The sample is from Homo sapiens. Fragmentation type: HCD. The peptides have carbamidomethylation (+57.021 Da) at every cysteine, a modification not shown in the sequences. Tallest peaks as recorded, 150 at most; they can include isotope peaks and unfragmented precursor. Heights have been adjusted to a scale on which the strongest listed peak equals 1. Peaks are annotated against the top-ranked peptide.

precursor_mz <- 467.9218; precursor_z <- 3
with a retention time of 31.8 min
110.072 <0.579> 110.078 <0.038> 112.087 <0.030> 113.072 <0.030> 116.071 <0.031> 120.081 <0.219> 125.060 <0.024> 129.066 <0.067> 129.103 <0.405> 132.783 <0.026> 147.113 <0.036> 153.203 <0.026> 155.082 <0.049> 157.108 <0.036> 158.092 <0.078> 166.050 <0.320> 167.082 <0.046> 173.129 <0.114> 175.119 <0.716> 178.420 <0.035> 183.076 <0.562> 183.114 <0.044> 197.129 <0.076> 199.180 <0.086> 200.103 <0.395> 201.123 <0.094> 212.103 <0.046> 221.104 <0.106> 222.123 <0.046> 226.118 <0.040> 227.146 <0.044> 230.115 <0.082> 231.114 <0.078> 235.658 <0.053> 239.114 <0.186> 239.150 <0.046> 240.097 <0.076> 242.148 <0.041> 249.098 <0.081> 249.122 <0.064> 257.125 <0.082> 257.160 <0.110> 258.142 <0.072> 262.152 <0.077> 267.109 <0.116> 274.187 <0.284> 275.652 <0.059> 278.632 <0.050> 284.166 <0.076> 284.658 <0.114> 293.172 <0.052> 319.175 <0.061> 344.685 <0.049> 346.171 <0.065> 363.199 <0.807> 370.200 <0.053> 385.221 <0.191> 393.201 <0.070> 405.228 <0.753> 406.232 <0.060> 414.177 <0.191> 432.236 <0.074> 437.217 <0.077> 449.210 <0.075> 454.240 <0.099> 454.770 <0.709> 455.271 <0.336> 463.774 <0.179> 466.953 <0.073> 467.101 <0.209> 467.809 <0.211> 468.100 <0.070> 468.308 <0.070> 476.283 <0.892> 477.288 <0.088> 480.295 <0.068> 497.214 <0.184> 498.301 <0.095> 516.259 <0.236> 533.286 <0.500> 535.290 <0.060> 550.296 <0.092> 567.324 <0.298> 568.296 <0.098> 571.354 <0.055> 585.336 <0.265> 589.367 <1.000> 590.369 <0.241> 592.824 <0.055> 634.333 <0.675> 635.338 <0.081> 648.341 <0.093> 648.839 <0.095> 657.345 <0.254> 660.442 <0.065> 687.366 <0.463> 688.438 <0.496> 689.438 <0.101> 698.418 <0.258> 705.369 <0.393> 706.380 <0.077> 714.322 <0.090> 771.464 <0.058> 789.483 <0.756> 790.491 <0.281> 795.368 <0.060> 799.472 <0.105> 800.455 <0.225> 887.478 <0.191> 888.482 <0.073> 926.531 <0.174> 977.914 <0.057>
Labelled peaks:
- 175.119: y1 +R
- 262.152: y2 +S
- 363.199: y3 +T
- 476.283: y4 +I
- 589.367: y5 +L
- 688.438: y6 +V
- 789.483: y7 +T
- 463.774: y8²⁺ +H
- 200.103: b2 +AQ
- 714.322: b6
- 157.108: y1-H2O
- 158.092: y1-NH3
- 346.171: y3-NH3
- 571.354: y5-H2O
- 454.770: y8-H2O²⁺
- 592.824: y10-H2O²⁺
- 657.345: y11-NH3²⁺
- 183.076: b2-NH3
- 319.175: a3
- 173.129: int TV-CO
- 183.114: int TV-H2O
- 201.123: int TV
- 221.104: int HT-H2O
- 239.114: int HT
- 249.098: int EH-H2O
- 267.109: int EH
- 414.177: int FEH
- 110.072: imm(H)
- 112.087: imm(R-NH3)
- 120.081: imm(F)
- 455.271: y8-H2O²⁺ M+1
- 477.288: y4 M+1
- 590.369: y5 M+1
- 689.438: y6 M+1
- 790.491: y7 M+1
Shortlist:
1. AQFEHTVLITSR, 0.99
Modifications: none
Formula: C62H100N18O19
Theoretical neutral mass: 1400.7412 Da
Intensity explained: 50%
Source protein: Methionine aminopeptidase 1D, mitochondrial (METAP1D, Q6UB28)
Neutral mass: 1400.744 Da
Order not fixed by the main ion series: A1-Q2, F3-E4